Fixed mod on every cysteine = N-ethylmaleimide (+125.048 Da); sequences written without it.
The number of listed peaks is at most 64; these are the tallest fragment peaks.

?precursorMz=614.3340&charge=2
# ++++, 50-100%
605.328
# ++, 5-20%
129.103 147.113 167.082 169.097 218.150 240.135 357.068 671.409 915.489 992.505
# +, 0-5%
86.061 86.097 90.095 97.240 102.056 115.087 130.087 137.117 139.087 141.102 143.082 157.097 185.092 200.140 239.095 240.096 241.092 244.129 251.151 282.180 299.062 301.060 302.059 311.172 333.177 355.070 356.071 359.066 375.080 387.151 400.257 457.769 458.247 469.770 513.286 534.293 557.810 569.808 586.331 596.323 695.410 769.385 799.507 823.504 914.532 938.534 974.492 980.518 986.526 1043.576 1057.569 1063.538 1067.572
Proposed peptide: (+42.01)-AAEDKPLKDAK
Confidence: 0.90
Runners-up: none
PTMs: acetylation on the N-terminus
Monoisotopic mass: 1226.6507 Da
Precursor mass error: +2.3 ppm
Matched intensity: 59%
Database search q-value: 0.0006
Source protein: Adenosylhomocysteinase-like 1 (AhcyL1, Q9VZX9)
Position in protein: 128-138
Precursor neutral mass: 1226.653 Da
Identified fragments:
605.328 precursor-H2O++
218.150 y(2)
129.103 y(1)-H2O
167.082 b(2)-H2O
671.409 y(6)
992.505 b(9)-H2O
147.113 y(1)
1043.576 y(9)
185.092 b(2)
557.810 y(10)++
333.177 y(3)
244.129 int. DK
157.097 a(2)
130.087 y(1)-NH3
1063.538 b(10)-H2O
914.532 y(8)
513.286 y(9)-H2O++
400.257 y(7)++
200.140 y(2)-H2O
799.507 y(7)
86.061 a(1)
86.097 immonium L/I
102.056 immonium E
457.769 y(8)++

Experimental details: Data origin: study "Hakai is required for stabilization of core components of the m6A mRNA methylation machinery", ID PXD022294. Sample source (organism): Drosophila melanogaster. Conditions of this sample: strain: S2R+; material: cells; silac mix: Hakai knockdown (heavy) vs lacZ control knockdown (light), forward. The proteins underwent trypsin digestion. Mass spectrometer Q Exactive Plus, fragmentation HCD.